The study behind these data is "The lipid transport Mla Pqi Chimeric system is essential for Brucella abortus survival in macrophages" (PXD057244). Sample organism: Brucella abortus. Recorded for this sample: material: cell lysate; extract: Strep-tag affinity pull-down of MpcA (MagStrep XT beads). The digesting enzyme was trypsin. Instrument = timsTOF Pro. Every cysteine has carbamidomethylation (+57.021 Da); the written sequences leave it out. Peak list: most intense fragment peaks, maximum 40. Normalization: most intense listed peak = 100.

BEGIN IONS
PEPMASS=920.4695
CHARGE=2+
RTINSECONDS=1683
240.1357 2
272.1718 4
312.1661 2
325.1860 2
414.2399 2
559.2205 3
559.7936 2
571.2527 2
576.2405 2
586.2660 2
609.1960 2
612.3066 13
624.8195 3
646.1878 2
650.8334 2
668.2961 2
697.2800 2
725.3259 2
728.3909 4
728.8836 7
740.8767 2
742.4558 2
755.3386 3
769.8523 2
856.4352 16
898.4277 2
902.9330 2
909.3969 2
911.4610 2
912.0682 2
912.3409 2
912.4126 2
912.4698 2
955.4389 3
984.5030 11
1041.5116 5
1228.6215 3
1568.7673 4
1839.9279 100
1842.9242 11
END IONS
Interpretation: AKVEEELGQPFPQDPR
Probability correct: 0.90
Could also be: none
Precursor mass error: +4.4 ppm | Backbone bonds with an ion: 5 of 15 | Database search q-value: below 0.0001 | Source protein: Pyruvate, phosphate dikinase (ppdK, Q57EM2) | Residues: 189-204 | Taxon: Brucella abortus | Precursor neutral mass: 1838.924 Da | Residues whose order the peaks leave open: A1-L7, P10-F11, P12-D14, P15-R16
Peaks accounted for: p 1839.9279; b8 856.4352; y5 612.3066; b9 984.5030; y9 1041.5116; b14 1568.7673; y2 272.1718; b11 1228.6215; p-18^2+ 911.4610